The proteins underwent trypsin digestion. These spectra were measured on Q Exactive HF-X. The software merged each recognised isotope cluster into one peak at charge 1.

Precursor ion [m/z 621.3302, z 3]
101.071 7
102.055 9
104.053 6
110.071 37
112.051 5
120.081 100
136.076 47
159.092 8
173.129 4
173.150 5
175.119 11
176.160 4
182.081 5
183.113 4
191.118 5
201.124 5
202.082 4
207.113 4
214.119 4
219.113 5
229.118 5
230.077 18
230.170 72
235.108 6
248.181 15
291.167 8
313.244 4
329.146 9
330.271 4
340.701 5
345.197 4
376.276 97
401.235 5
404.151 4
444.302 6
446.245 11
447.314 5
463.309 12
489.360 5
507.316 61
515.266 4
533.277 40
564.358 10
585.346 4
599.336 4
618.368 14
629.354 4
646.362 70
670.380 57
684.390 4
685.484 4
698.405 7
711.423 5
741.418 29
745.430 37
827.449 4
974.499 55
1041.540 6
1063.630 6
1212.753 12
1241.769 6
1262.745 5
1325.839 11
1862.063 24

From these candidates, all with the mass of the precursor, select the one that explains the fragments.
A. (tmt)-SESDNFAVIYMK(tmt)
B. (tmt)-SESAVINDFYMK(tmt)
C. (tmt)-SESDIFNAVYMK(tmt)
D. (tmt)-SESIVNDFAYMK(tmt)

Best fit: D

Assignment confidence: secure, 99%
Fragment assignments:
102.055 → E immonium
104.053 → M immonium
120.081 → F immonium
136.076 → Y immonium
173.129 → SI-CO internal
183.113 → SI-H2O internal
191.118 → FA-CO internal
201.124 → SI internal
202.082 → ND-CO internal
207.113 → AY-CO internal
214.119 → VN internal
219.113 → FA internal
230.077 → ND internal
230.170 → whole tag
235.108 → AY internal
329.146 → VND internal
376.276 → y1
446.245 → b2
507.316 → y2
515.266 → b3-H2O
533.277 → b3
618.368 → a4
646.362 → b4
670.380 → y3
741.418 → y4
745.430 → b5
974.499 → b7